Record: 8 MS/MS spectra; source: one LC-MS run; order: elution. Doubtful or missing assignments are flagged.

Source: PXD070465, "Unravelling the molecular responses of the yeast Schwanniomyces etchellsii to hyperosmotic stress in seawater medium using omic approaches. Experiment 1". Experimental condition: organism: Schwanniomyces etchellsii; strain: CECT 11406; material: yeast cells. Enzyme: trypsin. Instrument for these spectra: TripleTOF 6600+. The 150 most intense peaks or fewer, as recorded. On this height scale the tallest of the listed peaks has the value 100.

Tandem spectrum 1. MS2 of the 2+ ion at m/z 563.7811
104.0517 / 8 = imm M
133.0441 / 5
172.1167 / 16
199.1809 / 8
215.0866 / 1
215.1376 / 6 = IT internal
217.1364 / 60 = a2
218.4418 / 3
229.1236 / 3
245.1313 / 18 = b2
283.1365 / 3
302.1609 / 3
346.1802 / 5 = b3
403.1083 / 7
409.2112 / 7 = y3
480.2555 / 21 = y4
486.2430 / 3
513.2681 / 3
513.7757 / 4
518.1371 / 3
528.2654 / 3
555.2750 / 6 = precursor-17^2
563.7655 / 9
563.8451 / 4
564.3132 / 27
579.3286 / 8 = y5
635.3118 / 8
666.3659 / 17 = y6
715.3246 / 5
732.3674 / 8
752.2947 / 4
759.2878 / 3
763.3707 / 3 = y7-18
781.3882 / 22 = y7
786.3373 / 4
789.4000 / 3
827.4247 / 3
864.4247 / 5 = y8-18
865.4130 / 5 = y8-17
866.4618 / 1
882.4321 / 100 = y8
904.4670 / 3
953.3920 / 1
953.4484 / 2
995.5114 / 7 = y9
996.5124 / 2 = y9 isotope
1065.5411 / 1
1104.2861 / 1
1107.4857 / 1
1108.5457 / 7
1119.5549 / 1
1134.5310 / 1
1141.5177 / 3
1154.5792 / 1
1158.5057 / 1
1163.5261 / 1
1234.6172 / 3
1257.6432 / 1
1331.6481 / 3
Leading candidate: MITDSVAYAR (99%)
PTMs: none; Molecular formula: C48H79N13O16S; Calculated mass: 1125.5488 Da; Backbone bonds with an ion: 7 of 9; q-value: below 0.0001

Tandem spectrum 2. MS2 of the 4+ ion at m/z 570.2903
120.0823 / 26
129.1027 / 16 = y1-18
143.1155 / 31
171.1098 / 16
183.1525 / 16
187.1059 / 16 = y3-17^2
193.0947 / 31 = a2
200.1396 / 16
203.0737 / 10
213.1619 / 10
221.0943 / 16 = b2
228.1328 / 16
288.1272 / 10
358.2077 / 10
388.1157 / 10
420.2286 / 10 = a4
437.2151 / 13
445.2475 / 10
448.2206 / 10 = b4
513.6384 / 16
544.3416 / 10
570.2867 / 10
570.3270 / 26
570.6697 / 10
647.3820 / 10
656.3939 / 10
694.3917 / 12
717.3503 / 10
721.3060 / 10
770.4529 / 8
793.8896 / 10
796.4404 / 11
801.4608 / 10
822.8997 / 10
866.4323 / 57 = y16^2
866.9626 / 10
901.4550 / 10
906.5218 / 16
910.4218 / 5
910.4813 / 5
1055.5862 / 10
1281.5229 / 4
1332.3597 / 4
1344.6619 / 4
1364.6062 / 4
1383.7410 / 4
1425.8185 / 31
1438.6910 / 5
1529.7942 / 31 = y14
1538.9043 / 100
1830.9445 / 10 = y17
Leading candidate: GYNLVSDGTDSHMVLVSLKDK (60%); else other (40%)

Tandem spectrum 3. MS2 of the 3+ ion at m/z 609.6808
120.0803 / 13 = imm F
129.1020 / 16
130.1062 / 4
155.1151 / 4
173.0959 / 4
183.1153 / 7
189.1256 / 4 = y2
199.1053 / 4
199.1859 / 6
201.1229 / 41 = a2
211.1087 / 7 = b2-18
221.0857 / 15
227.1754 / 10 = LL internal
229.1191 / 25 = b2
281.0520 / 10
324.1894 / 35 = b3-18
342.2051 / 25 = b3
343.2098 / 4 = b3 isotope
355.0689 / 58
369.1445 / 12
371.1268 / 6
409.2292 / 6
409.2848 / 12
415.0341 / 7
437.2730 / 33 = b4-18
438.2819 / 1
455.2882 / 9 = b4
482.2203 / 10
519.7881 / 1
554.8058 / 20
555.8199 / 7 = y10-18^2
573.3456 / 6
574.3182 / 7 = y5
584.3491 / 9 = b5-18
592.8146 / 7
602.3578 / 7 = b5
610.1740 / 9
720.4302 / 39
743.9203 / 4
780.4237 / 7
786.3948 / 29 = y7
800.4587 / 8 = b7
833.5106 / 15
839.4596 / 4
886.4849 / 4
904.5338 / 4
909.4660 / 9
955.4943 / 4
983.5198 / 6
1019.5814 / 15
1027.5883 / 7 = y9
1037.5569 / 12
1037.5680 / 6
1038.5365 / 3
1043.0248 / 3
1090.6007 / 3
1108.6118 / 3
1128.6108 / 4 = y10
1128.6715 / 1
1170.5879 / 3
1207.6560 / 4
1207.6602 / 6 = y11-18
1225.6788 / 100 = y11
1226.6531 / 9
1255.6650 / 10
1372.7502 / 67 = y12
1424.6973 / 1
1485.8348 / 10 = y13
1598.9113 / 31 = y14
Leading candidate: EVLLFPTLKPDQEKAV (99%)
PTMs: none; Molecular formula: C85H139N19O25; Calculated mass: 1826.0190 Da; Backbone bonds with an ion: 9 of 15; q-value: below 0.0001

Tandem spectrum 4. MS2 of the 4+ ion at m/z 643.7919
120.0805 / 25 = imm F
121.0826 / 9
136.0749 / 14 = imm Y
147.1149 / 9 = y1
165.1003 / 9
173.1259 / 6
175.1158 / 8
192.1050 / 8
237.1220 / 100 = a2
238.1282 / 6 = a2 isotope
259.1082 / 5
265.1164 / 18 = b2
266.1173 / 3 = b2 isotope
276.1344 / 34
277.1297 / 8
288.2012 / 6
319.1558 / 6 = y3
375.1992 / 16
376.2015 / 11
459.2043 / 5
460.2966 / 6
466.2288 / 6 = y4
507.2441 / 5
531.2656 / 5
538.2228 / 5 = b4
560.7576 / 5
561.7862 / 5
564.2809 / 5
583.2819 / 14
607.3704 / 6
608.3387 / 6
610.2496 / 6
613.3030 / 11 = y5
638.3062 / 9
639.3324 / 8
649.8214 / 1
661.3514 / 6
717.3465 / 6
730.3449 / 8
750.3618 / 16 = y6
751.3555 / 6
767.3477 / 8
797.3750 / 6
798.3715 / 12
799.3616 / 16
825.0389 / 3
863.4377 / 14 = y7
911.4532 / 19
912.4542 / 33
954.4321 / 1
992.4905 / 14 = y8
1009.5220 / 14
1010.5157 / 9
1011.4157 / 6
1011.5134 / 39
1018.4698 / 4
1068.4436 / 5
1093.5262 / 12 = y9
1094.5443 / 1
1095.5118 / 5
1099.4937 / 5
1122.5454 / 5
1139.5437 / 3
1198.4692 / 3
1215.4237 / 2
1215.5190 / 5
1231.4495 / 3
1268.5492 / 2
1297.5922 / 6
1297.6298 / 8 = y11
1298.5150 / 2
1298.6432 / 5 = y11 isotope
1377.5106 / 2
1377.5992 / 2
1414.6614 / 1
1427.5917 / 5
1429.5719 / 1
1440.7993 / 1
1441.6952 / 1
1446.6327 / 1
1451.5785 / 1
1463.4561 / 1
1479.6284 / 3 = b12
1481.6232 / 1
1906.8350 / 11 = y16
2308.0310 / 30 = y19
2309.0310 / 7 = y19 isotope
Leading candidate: TYC(+57.02)LQHVEDEGFTEIHFFGDK (99%)
PTMs: carbamidomethylation on C3; Molecular formula: C116H162N28O37S; Calculated mass: 2571.1376 Da; Backbone bonds with an ion: 12 of 20; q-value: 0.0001

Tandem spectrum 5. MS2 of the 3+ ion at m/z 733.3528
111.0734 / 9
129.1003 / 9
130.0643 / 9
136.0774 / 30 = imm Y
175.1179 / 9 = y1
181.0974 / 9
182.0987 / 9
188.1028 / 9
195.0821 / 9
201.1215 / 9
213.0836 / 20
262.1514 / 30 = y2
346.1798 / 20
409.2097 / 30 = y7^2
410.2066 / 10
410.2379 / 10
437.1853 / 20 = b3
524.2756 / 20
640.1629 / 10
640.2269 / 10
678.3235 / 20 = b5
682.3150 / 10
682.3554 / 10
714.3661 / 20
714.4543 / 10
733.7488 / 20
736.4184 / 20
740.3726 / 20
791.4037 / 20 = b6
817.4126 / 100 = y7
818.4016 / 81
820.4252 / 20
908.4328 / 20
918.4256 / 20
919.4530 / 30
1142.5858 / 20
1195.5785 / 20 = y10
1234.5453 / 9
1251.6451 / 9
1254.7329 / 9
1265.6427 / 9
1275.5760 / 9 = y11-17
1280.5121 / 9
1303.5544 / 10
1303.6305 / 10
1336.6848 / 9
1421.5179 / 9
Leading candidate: YC(+57.02)ILQIDPNYTPDTLESR (90%)
PTMs: carbamidomethylation on C2; Molecular formula: C96H148N24O33S; Calculated mass: 2197.0361 Da; Backbone bonds with an ion: 7 of 17; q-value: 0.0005

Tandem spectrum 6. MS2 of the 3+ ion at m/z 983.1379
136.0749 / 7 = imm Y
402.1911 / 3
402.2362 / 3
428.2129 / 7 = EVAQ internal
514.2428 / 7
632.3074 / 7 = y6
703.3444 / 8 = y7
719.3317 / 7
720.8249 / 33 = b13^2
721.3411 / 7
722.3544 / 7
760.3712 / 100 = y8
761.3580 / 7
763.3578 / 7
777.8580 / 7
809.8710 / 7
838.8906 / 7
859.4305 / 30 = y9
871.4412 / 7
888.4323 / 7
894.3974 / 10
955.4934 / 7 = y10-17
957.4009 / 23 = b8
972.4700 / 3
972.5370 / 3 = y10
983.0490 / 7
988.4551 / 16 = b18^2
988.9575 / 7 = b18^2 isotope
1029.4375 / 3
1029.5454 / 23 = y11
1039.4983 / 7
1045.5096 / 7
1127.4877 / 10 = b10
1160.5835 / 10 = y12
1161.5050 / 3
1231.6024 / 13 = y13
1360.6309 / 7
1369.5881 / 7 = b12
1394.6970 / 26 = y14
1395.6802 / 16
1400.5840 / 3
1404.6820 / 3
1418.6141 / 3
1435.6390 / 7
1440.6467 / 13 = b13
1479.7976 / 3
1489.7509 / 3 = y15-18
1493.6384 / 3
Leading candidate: YSHDPDLEVAQNAIYAMGLVGAGTNNAR (90%)
PTMs: none; Molecular formula: C126H195N37O43S; Calculated mass: 2946.3930 Da; Backbone bonds with an ion: 13 of 27; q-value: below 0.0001

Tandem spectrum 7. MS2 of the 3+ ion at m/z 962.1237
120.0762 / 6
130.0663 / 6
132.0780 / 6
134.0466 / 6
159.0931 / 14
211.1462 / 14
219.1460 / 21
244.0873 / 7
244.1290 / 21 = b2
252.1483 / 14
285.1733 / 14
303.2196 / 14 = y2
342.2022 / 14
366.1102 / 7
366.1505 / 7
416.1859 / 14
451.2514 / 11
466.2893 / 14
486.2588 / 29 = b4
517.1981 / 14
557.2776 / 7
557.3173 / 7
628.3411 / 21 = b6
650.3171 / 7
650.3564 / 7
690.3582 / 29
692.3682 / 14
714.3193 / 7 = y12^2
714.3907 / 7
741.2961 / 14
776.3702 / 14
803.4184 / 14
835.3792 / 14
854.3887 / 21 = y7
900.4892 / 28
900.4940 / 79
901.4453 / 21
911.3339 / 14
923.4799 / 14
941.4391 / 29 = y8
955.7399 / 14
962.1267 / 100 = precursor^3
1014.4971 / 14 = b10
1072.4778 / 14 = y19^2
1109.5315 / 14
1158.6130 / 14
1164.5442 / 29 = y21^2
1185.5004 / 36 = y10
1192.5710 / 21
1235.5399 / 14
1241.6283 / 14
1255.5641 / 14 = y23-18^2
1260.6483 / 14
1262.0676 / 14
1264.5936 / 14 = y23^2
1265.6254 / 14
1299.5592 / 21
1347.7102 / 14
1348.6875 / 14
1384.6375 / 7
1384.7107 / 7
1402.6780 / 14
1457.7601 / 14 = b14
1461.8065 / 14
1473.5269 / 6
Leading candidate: DKIEAALSDAMQALEIEDSSADDYRK (90%)
PTMs: none; Molecular formula: C120H194N32O48S; Calculated mass: 2883.3444 Da; Backbone bonds with an ion: 12 of 25; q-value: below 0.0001

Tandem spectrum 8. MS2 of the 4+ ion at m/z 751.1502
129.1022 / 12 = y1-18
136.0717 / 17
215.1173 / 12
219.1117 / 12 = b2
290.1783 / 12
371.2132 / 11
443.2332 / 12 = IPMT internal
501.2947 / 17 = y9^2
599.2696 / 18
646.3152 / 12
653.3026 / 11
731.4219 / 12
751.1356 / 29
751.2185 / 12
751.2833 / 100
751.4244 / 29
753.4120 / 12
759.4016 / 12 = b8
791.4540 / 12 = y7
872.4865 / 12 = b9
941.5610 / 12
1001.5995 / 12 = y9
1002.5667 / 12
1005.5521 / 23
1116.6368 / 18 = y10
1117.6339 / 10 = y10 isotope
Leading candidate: AFAAALDVIPMTLAENSGLDPIETLSTLK (60%); else other (40%)